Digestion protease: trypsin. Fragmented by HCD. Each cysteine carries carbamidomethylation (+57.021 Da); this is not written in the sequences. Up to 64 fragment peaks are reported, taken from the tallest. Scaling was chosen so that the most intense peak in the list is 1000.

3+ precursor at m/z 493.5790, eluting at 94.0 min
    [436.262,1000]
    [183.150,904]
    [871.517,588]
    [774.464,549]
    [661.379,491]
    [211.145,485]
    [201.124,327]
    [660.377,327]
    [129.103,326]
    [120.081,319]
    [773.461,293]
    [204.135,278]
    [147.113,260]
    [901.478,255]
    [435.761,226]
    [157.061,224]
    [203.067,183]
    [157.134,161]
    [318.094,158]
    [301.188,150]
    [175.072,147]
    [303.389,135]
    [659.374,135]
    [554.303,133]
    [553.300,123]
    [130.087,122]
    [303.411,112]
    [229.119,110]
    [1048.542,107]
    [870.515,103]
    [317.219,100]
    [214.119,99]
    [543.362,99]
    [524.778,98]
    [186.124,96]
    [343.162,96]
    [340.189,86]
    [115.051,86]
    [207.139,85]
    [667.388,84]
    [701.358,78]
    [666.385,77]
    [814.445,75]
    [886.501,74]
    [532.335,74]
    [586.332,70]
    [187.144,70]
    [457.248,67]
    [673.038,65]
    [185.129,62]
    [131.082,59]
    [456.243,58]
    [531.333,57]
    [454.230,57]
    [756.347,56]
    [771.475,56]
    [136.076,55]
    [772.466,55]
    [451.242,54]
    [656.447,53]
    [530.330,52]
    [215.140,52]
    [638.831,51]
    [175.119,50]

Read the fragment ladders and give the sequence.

For the precursor at m/z 493.5790 in charge state 3+, the neutral mass is 1477.715 Da.

y ions, from the C-terminus, starting at water plus a proton (19.018):
y1 147.113: +128.095 = K
y2 204.135: +57.022 = G
y3 301.188: +97.053 = P
y5 586.332: +285.144 = possibly E + R, or V + W (order not shown)
y6 701.358: +115.026 = D
y7 814.445: +113.087 = L/I
y8 901.478: +87.033 = S
y9 1048.542: +147.064 = F
Spacing between the final y ion and MH+: 430.18 = an unresolved gap

b-ion ladder, read starting at the N-terminus, from a single proton (1.007):
b2 203.067: +202.060 = possibly A + M, or D + S (order not shown)
b3 318.094: +115.027 = D

Given the precursor mass, the b ion at 318.094 and the y ion at 1048.542 break bonds that are 113.09 apart: L/I

Putting the steps together: <202.060>DLFSLD<285.144>PGK. This is not a full sequence. L = Leu or Ile.

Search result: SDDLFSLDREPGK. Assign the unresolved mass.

Gap 202.060 -> SD (202.059)
Gap 285.144 -> RE (285.144)
Its calculated mass is 1477.705 Da, and the precursor gives 1477.715.

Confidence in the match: very strong
Fragment annotation:
  147.113 y1
  204.135 y2
  301.188 y3
  586.332 y5
  701.358 y6
  814.445 y7
  901.478 y8
  451.242 y8^2+
  1048.542 y9
  524.778 y9^2+
  638.831 y11^2+
  203.067 b2
  318.094 b3
  129.103 y1-H2O
  130.087 y1-NH3
  186.124 y2-H2O
  175.072 a2
  120.081 immonium F